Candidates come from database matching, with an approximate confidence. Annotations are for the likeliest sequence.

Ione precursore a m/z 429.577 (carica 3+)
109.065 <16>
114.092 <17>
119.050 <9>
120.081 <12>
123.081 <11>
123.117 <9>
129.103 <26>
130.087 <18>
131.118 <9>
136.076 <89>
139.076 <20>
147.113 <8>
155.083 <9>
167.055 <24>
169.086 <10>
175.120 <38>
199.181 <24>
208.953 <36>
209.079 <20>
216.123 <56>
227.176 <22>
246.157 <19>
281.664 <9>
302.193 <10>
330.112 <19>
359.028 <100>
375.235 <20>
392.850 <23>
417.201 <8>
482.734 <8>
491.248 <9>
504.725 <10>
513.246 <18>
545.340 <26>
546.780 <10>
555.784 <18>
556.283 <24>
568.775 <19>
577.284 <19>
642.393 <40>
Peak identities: {"y1": 175.120, "a2": 199.181, "b2": 227.176, "y3": 375.235, "y5": 545.340, "b5-H2O": 556.283, "y6": 642.393}
Possible identities:
1) LLEAM[Oxidation]APGIISR, probability 90%
Modifications: oxidation on M5; Formula: C56H99N15O17S; Explained intensity: 22%; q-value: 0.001; Protein match: ATP synthase subunit alpha, chloroplastic (atpA, A0T0F1); Residues the ladder does not order: E3-A6, G8-I9, I10-S11

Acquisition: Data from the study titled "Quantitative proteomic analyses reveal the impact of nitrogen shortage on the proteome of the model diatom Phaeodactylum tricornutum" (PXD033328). Biological source: Phaeodactylum tricornutum. The sample: strain: Pt1 CCMP2561; material: cells; time: 7 days. The protein sample was treated with trypsin for digestion. Acquisition details: instrument Q Exactive HF, fragmentation HCD.